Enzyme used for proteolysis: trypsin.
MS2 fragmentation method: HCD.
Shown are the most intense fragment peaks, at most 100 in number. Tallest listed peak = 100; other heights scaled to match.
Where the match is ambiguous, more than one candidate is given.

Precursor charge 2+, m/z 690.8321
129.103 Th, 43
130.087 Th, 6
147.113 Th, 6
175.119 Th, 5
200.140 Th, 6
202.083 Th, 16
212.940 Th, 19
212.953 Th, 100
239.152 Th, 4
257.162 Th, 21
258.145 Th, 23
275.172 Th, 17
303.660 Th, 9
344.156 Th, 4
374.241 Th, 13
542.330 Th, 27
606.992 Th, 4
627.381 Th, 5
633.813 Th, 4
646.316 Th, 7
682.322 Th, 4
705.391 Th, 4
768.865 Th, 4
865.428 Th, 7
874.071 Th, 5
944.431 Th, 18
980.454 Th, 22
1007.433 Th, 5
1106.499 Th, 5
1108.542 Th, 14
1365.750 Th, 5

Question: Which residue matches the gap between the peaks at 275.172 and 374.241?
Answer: Subtraction gives 99.069, which matches the residue mass of valine (V) (99.068).

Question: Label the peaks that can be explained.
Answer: 129.103 (y1-18); 542.330 (y5); 258.145 (y2-17); 980.454 (y8); 257.162 (y2-18); 275.172 (y2); 202.083 (b2); 1108.542 (y9); 374.241 (y3); 865.428 (y7); 147.113 (y1); 130.087 (y1-17); 200.140 (int. AK); 1106.499 (b10); 1007.433 (b9); 682.322 (precursor-17(2+)); 705.391 (y6); 633.813 (y11(2+))

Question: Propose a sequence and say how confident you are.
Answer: NSAKDC[Carbamidomethyl]YPAVQK, very high

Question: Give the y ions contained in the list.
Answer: y1, y2, y3, y5, y6, y7, y8, y9 and y11.